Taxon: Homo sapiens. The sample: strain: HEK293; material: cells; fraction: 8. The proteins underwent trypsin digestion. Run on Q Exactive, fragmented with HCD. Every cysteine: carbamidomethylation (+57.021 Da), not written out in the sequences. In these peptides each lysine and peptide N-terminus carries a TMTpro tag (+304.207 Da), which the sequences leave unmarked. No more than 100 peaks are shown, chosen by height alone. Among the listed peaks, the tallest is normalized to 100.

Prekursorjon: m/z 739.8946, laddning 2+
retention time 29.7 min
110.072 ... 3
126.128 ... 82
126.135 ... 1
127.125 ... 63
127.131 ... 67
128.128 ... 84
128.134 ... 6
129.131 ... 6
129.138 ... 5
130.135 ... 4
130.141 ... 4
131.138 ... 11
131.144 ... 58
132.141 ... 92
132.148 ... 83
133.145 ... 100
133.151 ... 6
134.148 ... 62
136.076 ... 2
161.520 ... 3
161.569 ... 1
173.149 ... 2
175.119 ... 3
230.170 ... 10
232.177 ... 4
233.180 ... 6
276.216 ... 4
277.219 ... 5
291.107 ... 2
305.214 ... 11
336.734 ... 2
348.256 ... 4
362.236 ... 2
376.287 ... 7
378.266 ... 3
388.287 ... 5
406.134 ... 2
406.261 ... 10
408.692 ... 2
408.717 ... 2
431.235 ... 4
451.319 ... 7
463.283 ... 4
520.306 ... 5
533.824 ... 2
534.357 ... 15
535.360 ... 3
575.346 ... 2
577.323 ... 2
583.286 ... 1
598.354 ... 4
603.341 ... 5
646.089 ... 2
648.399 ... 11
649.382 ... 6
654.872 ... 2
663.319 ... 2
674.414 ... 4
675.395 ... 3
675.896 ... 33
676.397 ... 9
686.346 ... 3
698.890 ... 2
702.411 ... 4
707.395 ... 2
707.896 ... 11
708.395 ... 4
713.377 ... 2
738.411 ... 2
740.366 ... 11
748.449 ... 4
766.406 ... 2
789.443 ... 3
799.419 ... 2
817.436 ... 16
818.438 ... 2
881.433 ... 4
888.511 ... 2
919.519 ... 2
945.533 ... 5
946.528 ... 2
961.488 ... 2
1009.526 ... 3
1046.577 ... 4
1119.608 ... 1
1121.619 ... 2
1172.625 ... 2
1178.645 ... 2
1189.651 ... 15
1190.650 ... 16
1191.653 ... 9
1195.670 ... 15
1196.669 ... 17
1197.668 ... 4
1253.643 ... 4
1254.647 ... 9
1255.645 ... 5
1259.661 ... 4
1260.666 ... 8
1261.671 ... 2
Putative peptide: TGGM(+15.99)VDM(+15.99)K
How sure: high
Other candidates: -
Calculated mass: 1477.7766 Da; Precursor error: -1.3 ppm; Intensity explained: 74%; Bond coverage: 6 of 7; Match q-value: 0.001; Measured neutral mass: 1477.775 Da
Peak identities: 451.319 [y1], 598.354 [y2], 713.377 [y3], 406.261 [b1], 463.283 [b2], 520.306 [b3], 766.406 [b5], 881.433 [b6], 534.357 [y2-CH4SO], 649.382 [y3-CH4SO], 748.449 [y4-CH4SO], 1009.526 [y7-CH4SO], 603.341 [b4-CH4SO], 702.411 [b5-CH4SO], 817.436 [b6-CH4SO], 378.266 [a1], 738.411 [a5], 707.896 [precursor-CH4SO^2], 305.214 [tag ion], 126.128 [tag reporter], 126.135 [tag reporter], 127.125 [tag reporter], 127.131 [tag reporter], 128.128 [tag reporter], 128.134 [tag reporter], 129.131 [tag reporter], 129.138 [tag reporter], 130.135 [tag reporter], 130.141 [tag reporter], 131.138 [tag reporter], 131.144 [tag reporter], 132.141 [tag reporter], 132.148 [tag reporter], 133.145 [tag reporter], 133.151 [tag reporter], 134.148 [tag reporter], 535.360 [y2-CH4SO iso1], 708.395 [precursor-CH4SO^2 iso1], 818.438 [b6-CH4SO iso1]